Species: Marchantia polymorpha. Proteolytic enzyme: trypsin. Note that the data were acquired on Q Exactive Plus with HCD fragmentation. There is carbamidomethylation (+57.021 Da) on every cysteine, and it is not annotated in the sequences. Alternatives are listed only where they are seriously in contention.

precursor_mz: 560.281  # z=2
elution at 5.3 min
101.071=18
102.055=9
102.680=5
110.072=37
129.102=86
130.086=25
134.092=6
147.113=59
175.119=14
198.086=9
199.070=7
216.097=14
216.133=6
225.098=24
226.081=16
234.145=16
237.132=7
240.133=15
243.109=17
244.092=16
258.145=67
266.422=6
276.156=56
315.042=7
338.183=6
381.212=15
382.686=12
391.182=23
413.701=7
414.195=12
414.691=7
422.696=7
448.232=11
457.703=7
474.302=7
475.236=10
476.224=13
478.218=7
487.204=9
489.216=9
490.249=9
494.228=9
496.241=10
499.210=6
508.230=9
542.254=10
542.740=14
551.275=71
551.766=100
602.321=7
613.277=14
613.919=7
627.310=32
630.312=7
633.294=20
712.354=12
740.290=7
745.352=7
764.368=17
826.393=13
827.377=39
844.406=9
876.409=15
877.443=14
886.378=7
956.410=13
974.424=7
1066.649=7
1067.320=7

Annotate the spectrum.
147.113 y1 +K | 276.156 y2 +E | 391.182 y3 +D | 490.249 y4 +V | 627.310 y5 +H | 764.368 y6 +H | 382.686 y6^2 | 243.109 b2 +QN | 630.312 b5 +LHH | 844.406 b7 +VD | 129.102 y1-18 | 130.086 y1-17 | 258.145 y2-18 | 225.098 b2-18 | 226.081 b2-17 | 338.183 b3-18 | 475.236 b4-18 | 476.224 b4-17 | 712.354 b6-17 | 826.393 b7-18 | 827.377 b7-17 | 413.701 b7-18^2 | 414.195 b7-17^2 | 478.218 b8-18^2 | 101.071 a1 | 551.275 precursor-18^2 | 551.766 precursor-17^2 | 237.132 int(HV) | 489.216 int(HHVD) | 102.055 imm. E | 110.072 imm. H

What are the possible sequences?
QNLHHVDEK
Chance of being right: 99%
Also possible: nothing close